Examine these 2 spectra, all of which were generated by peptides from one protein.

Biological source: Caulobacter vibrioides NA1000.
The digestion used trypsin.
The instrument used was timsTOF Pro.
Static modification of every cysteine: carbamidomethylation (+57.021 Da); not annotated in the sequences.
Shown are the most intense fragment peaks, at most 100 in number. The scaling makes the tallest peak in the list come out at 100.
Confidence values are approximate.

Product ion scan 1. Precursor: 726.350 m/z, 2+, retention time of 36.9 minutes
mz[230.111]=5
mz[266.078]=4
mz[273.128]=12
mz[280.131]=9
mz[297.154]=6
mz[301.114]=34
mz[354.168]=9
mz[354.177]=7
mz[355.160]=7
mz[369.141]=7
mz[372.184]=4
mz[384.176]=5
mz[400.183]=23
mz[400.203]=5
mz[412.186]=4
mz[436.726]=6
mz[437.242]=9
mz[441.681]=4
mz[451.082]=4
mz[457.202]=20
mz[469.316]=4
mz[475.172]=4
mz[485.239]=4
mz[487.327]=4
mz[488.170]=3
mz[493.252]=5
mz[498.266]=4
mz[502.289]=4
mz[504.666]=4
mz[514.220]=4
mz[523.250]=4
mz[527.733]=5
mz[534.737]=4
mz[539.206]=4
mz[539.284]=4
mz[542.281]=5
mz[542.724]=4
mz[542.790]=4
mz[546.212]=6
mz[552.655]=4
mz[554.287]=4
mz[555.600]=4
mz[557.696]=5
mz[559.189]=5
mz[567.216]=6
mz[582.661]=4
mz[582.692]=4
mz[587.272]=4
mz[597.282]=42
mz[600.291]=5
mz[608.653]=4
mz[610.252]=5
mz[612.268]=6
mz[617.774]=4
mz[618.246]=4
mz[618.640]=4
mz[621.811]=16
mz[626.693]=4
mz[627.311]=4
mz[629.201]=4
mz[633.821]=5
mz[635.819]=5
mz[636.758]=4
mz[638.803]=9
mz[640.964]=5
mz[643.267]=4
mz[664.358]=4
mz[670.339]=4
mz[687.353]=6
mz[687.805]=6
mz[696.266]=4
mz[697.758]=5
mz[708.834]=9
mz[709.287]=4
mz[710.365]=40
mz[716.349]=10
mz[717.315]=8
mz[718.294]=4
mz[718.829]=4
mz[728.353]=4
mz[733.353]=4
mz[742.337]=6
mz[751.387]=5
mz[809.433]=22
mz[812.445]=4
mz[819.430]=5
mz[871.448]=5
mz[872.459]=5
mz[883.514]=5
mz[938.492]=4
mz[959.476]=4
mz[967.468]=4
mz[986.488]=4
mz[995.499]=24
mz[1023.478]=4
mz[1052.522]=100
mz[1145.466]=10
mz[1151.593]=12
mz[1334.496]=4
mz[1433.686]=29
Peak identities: 1052.522 is y9, 597.282 is y4, 710.365 is y5, 301.114 is b3, 995.499 is y8, 400.183 is b4, 809.433 is y6, 457.202 is b5, 1151.593 is y10, 742.337 is b8, 635.819 is b12++, 643.267 is b7, 514.220 is b6
Peptide matches:
1. DANVGGEVLCRVY (very strong)

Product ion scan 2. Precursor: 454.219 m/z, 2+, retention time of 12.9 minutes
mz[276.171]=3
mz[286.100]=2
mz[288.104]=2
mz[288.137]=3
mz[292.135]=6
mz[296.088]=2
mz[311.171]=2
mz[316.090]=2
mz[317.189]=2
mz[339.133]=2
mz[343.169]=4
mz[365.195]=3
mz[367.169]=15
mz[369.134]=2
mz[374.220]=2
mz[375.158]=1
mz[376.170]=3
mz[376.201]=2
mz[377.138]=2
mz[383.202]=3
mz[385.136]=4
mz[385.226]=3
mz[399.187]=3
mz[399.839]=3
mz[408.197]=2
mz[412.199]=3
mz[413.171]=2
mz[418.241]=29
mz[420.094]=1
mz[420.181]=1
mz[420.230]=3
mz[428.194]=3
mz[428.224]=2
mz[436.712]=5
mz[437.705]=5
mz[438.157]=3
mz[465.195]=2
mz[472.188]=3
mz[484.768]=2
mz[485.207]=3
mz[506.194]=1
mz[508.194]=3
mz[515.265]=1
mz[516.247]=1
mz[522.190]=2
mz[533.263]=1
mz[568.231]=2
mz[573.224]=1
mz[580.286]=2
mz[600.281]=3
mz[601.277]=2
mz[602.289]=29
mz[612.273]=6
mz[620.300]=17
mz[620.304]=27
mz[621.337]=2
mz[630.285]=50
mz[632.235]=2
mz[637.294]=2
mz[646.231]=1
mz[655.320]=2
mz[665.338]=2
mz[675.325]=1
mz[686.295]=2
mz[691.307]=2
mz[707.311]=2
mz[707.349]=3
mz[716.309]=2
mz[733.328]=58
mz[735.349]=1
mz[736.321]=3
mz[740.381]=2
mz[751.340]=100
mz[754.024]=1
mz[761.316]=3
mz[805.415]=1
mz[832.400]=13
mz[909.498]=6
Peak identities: 751.340 is y7, 733.328 is b8, 602.289 is y6-H2O, 418.241 is y4, 620.300 is y6, 367.169 is y7-H2O++, 832.400 is y8-H2O, 376.170 is y7++, 288.137 is b3, 472.188 is b5-H2O, 317.189 is y3, 516.247 is y5-NH3, 515.265 is y5-H2O, 533.263 is y5, 573.224 is b6-H2O
Peptide matches:
1. GVMSDTAAR (very strong)

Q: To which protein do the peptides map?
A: Small ribosomal subunit protein uS8 (rpsH, B8H4E8).

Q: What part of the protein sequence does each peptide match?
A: GVMSDTAAR (111-119), DANVGGEVLCRVY (120-132).

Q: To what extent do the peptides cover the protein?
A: Residues covered: 22; residues in the protein: 132; coverage: 17%.